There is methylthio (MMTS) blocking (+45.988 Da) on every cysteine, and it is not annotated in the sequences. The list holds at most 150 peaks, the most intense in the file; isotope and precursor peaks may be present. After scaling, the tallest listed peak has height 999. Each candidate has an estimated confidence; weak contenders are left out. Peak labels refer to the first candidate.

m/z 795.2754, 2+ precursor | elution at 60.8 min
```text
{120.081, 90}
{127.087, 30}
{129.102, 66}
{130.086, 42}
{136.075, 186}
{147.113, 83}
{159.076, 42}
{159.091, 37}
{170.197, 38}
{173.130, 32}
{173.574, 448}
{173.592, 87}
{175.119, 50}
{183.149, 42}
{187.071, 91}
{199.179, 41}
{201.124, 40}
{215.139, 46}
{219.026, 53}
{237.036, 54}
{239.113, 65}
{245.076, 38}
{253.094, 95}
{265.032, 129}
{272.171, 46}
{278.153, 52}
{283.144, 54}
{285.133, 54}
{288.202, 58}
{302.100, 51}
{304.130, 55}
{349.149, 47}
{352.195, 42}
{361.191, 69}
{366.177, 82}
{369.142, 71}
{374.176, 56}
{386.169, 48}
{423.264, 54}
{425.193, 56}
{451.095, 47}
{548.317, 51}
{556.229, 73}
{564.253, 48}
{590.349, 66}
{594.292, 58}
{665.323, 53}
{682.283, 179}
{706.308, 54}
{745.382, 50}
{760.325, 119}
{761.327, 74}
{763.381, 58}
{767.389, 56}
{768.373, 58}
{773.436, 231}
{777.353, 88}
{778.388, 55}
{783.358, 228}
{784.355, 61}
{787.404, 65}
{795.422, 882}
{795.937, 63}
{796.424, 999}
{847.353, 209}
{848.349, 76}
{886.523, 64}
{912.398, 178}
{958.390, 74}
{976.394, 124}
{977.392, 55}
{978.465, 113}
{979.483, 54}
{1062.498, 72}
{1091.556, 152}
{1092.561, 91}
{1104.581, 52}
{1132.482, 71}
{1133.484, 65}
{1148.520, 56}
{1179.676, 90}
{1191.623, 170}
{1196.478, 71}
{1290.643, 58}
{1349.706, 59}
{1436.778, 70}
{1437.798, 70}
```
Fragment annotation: 147.11 -> y1, 278.15 -> y2, 425.19 -> y3, 556.23 -> y4, 760.33 -> y6, 847.35 -> y7, 976.39 -> y8, 1196.48 -> y10, 265.03 -> b2, 451.10 -> b4, 129.10 -> y1-H2O, 130.09 -> y1-NH3, 361.19 -> y3-CH4SO, 783.36 -> y7-CH4SO, 912.40 -> y8-CH4SO, 958.39 -> y8-H2O, 1132.48 -> y10-CH4SO, 237.04 -> a2, 302.10 -> internal-DEG, 120.08 -> imm(F), 136.08 -> imm(Y), 761.33 -> y6 iso1, 784.36 -> y7-CH4SO iso1, 848.35 -> y7 iso1, 977.39 -> y8 iso1, 1133.48 -> y10-CH4SO iso1
Peptide call: CDEGYESGFMM[+15.9949]MK
Probability: 0.85
Also possible: CDEGYESGFM[+15.9949]MMK [0.10]
Molecular formula: C64H96N14O23S5
Bonds covered: 10 of 12
Source protein: Fibrillin-1 (Fbn1, Q61554)
Protein positions: 1099-1111
Organism: Mus musculus

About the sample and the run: Sample from Mus musculus. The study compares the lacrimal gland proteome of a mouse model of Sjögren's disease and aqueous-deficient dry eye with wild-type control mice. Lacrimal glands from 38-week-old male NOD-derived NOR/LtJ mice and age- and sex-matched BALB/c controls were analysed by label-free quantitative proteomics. Conditions of this sample: material: lacrimal gland; strain: NOR/LtJ (NOD-derived); health: Sjögren's disease model (dry eye); time: 38 weeks of age; extract: urea lysate, S-Trap tryptic digest. Digestion was done with trypsin. Spectra from Orbitrap Fusion ETD, fragmentation method HCD.